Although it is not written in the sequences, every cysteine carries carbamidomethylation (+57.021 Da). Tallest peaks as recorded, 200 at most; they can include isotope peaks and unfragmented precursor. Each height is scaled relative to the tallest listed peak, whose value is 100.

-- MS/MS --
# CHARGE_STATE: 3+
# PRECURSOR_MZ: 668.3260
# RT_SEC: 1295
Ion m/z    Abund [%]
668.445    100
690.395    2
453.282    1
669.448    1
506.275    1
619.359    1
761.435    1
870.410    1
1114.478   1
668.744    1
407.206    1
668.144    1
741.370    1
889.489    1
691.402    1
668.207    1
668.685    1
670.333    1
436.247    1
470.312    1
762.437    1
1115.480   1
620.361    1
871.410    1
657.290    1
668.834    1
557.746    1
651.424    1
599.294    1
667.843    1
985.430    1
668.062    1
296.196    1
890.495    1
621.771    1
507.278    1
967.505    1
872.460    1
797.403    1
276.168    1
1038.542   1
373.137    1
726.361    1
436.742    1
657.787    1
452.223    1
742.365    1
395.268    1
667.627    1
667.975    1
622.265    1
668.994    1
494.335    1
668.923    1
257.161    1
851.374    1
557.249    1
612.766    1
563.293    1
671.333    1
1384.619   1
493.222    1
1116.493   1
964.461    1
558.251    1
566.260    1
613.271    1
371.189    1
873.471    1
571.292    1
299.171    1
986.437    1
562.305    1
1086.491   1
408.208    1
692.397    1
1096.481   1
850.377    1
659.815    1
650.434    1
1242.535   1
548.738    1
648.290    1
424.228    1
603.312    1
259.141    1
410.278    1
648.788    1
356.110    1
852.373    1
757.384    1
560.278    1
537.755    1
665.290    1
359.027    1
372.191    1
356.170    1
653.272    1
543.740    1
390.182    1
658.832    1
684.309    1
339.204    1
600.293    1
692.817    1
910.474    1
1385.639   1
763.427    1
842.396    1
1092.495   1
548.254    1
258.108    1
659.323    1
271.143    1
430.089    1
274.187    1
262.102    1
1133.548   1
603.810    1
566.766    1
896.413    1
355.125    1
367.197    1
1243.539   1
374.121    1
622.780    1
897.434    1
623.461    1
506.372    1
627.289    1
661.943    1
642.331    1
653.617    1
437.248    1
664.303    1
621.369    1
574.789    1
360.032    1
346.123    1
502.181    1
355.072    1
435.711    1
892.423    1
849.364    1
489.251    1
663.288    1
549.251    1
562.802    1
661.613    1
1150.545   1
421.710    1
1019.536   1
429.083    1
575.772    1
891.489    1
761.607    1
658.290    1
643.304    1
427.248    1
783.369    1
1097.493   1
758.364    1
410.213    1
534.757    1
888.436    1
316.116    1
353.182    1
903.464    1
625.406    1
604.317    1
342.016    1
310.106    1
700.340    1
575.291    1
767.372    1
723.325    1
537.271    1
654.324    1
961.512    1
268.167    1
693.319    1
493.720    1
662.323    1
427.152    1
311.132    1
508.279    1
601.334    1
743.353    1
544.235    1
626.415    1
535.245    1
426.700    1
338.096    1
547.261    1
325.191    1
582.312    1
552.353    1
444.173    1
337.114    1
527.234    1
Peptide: SGVAHFAAEN[Deamidated]EQAAIVMTR
How sure: 0.99
Alternatives: none found
Mods: deamidation on N10 | Theoretical neutral mass: 2001.9578 Da | Share of listed intensity explained: 13% | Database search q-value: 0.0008
Peak identities: 258.11: int EQ; 259.14: y2-NH3+; 276.17: y2+; 316.12: int AEN[Deamidated]; 355.13: int N[Deamidated]EQ-H2O; 356.11: int EN[Deamidated]E-H2O; 356.17: int AHF; 371.19: b8++; 373.14: int N[Deamidated]EQ; 374.12: int EN[Deamidated]E; 390.18: y3-NH3+; 407.21: y3+; 408.21: y3+ isotope; 424.23: a5+; 426.70: b9-H2O++; 435.71: b9++; 436.25: y8-H2O++; 436.74: y8-NH3++; 437.25: y8-NH3++ isotope; 444.17: int N[Deamidated]EQA; 452.22: b5+; 489.25: y4-NH3+; 493.22: b10++; 493.72: b10++ isotope; 502.18: int EN[Deamidated]EQ; 506.28: y4+; 507.28: y4+ isotope; 508.28: y4+ 2nd isotope; 548.74: b11-H2O++; 557.75: b11++; 558.25: b11++ isotope; 599.29: b6+; 600.29: b6+ isotope; 612.77: b12-H2O++; 613.27: b12-H2O++ isotope; 619.36: y5+; 620.36: y5+ isotope; 621.37: y5+ 2nd isotope; 621.77: b12++; 642.33: a7+; 648.29: b13-H2O++; 648.79: b13-H2O++ isotope; 657.29: b13++; 657.79: b13++ isotope; 658.29: b13++ 2nd isotope; 662.32: parent-H2O+++; 670.33: b7+; 671.33: b7+ isotope; 690.40: y6+; 691.40: y6+ isotope; 692.82: b14++; 693.32: b14++ isotope; 741.37: b8+; 761.44: y7+; 762.44: y7+ isotope; 767.37: y14-H2O++; 870.41: b9+; 871.41: b9+ isotope; 872.46: y8-NH3+; 873.47: y8-NH3+ isotope; 889.49: y8+; 890.50: y8+ isotope; 985.43: b10+; 986.44: b10+ isotope; 1086.49: a11+; 1096.48: b11-H2O+; 1097.49: b11-H2O+ isotope; 1114.48: b11+; 1115.48: b11+ isotope; 1116.49: b11+ 2nd isotope; 1133.55: y10+; 1242.54: b12+; 1243.54: b12+ isotope; 1384.62: b14+

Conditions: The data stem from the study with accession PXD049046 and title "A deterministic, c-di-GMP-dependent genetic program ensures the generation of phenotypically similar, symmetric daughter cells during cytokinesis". The sample was prepared from Myxococcus xanthus. Peptides were produced with trypsin as the protease. Instrument: Orbitrap Exploris 480, HCD.